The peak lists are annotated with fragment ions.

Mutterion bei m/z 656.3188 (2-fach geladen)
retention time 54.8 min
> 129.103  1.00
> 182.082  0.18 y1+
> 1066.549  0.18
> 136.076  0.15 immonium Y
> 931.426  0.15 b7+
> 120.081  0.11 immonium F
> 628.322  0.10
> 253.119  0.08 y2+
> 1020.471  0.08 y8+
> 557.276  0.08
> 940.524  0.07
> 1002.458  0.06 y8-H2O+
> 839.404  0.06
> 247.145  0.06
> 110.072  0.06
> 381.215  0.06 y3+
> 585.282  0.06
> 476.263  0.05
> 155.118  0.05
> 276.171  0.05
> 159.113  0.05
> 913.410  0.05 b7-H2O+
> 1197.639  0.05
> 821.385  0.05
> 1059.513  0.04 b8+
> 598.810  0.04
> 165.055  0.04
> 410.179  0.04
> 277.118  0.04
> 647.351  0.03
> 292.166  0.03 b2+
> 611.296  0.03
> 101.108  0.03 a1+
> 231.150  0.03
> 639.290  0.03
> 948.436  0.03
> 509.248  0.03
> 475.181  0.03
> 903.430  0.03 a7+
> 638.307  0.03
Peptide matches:
1. KYFEESFKAY: 0.90
Chemical formula: C64H86N12O18; Theoretical neutral mass: 1310.6183 Da; Mass error: +3.6 ppm; Matched intensity: 31%; Backbone bonds with an ion: 4 of 9; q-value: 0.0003; Protein match: Pre-mRNA-splicing factor SYF1 (XAB2, Q9HCS7); Residues whose order the peaks leave open: K1-Y2, F3-F7

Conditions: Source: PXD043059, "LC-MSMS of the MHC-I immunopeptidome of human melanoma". Sample: Homo sapiens. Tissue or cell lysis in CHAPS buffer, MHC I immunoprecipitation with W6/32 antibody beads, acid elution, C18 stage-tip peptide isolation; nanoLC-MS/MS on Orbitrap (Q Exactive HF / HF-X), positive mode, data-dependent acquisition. Recorded for this sample: extract: MHC class I immunoprecipitated peptides. A protease was not used on the sample before the peptides were measured.